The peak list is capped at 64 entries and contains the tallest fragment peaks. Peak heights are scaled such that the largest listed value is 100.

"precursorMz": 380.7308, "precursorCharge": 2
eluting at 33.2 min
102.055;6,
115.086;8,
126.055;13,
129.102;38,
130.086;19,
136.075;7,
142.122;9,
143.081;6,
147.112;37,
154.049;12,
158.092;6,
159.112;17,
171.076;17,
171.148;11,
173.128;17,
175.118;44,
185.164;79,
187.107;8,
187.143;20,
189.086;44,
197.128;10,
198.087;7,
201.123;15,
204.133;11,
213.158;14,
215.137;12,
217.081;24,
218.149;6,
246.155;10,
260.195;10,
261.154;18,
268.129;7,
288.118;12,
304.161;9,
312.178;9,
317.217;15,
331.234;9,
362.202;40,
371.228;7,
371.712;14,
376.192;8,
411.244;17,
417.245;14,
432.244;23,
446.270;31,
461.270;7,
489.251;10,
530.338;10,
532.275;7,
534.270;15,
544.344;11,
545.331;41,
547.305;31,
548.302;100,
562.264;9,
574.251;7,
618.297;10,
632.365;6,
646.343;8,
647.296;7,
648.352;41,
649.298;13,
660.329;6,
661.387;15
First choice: VISVTGGK (confidence 0.99)
Elemental formula: C33H61N9O11; Precursor error: -2.6 ppm; Backbone bonds with an ion: 7 of 7; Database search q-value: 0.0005; Protein: MinD-related protein (VC_2067, Q9KQD3); Position in protein: 42-49; Residues whose order the peaks leave open: none
Matched peaks: 548.30 y6+, 185.16 a2+, 362.20 y4+, 129.10 y1-H2O+, 147.11 y1+, 130.09 y1-NH3+, 261.15 y3+, 661.39 y7+, 213.16 b2+, 204.13 y2+, 187.11 y2-NH3+, 461.27 y5+

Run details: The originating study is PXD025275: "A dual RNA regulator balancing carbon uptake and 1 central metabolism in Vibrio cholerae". The biological source of the sample is Vibrio cholerae O1 biovar El Tor str. N16961. Sample details: material: cell lysate immunoprecipitate; genotype: wild type with empty vector control; treatment: anti-FLAG pull-down; medium: LB; time: mid-log phase. The digesting enzyme was trypsin. Measured on Q Exactive Plus (HCD).